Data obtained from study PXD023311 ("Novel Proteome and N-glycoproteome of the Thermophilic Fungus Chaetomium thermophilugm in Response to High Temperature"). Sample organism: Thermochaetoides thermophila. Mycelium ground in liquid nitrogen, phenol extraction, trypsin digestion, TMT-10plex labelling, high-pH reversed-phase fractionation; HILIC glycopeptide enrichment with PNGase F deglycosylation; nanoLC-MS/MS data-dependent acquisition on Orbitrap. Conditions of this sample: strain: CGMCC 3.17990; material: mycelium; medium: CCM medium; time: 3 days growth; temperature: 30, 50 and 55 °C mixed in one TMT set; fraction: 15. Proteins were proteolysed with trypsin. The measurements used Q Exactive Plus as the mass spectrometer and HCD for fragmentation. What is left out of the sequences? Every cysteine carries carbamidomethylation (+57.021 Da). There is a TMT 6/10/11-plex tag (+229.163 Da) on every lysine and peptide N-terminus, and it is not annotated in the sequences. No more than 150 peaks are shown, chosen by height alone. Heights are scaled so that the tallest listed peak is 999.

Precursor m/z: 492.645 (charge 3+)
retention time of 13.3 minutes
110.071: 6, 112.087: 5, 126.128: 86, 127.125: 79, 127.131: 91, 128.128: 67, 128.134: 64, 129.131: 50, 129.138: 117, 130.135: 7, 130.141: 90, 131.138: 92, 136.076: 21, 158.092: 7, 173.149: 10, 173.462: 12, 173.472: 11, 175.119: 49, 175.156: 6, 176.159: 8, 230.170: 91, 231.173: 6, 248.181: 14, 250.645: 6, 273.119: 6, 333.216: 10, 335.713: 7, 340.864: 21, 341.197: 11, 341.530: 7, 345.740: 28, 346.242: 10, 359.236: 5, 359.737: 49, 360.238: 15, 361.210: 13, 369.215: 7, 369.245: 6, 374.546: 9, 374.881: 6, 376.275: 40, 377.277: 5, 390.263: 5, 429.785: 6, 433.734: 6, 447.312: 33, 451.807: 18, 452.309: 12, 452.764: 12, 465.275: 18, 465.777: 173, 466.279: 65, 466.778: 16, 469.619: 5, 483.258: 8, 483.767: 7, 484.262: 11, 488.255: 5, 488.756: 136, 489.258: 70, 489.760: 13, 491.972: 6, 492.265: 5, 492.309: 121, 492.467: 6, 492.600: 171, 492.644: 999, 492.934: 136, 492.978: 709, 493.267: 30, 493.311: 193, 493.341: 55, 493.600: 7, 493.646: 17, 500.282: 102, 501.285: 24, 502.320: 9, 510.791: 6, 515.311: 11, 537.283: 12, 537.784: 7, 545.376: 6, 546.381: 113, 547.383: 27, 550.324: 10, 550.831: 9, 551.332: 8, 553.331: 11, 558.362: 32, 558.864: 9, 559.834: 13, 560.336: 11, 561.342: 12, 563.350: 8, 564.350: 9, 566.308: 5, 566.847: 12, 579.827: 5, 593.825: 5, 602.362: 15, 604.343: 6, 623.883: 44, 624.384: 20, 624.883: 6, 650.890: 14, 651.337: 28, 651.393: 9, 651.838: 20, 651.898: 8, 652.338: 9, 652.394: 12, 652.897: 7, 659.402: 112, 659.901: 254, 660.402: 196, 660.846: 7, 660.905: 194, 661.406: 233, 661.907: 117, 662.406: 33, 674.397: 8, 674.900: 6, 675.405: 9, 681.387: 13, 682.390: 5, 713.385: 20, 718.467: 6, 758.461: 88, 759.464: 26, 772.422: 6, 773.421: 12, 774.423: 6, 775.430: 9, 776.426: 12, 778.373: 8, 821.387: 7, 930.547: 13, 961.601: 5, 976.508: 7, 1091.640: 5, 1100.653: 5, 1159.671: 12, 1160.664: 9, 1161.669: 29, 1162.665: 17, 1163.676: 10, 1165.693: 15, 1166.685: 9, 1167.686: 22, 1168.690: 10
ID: MKPDVAK [99%]
Modified residues: only the fixed ones | Chemical formula: C58[13C]12H121N12[15N]3O16S | Theoretical neutral mass: 1474.9150 Da | Share of listed intensity explained: 58% | Bonds covered: 6 of 6 | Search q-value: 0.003 | Source protein: EDC4-like protein pdc1 beta-propeller domain-containing protein (CTHT_0007720, G0RYS4) | Organism: Chaetomium thermophilum
Peak labels: reporter ion = 126.13, reporter ion = 127.13, reporter ion = 127.13, reporter ion = 128.13, reporter ion = 128.13, reporter ion = 129.13, reporter ion = 129.14, reporter ion = 130.14, reporter ion = 130.14, reporter ion = 131.14, tag ion = 230.17, tag ion isotope = 231.17, a1 = 333.22, b2++ = 359.74, b2++ isotope = 360.24, b1 = 361.21, y1 = 376.28, y1 isotope = 377.28, y2 = 447.31, b4++ = 465.78, b4++ isotope = 466.28, b4++ 2nd isotope = 466.78, p+++ = 492.64, p+++ isotope = 492.98, p+++ 2nd isotope = 493.31, p+++ 3rd isotope = 493.65, b5++ = 515.31, y3 = 546.38, y3 isotope = 547.38, y6++ = 558.36, y6++ isotope = 558.86, y4 = 661.41, y4 isotope = 662.41, b2 = 718.47, y5 = 758.46, y5 isotope = 759.46, b4 = 930.55, b6 = 1100.65